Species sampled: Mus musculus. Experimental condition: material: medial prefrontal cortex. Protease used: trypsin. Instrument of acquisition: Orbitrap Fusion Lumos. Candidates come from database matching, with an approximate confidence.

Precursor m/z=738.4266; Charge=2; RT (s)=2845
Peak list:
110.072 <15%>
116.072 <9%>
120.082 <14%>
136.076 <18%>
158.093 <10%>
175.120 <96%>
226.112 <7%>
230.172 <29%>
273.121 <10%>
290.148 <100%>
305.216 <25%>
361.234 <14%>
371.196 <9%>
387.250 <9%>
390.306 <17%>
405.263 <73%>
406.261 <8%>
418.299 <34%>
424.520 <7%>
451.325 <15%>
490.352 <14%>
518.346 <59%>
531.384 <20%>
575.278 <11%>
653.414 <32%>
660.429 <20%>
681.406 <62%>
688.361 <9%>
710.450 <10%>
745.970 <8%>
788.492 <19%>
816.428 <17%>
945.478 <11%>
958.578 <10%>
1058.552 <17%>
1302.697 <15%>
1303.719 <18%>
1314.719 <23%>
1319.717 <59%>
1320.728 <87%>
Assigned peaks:
175.120  y1 +R
290.148  y2 +D
575.278  y5 +GLD
688.361  y6 +L
816.428  y7 +Q
945.478  y8 +E
1058.552  y9 +I
418.299  b1 +[TMTpro]-L
531.384  b2 +I
660.429  b3 +E
788.492  b4 +Q
958.578  b6 +LG
158.093  y1-17
273.121  y2-17
390.306  a1
371.196  int(IEQ)
305.216  tag ion
Proposed sequence: [TMTpro]-LIEQLGLDDR, confident, 99%
PTMs: a TMTpro tag on the N-terminus; Chemical formula: C58[13C]7H111N15[15N]2O21; Mass error: +4.8 ppm; Bond coverage: 8 of 9; Organism: Mus musculus; Residues whose order the peaks leave open: L7-D8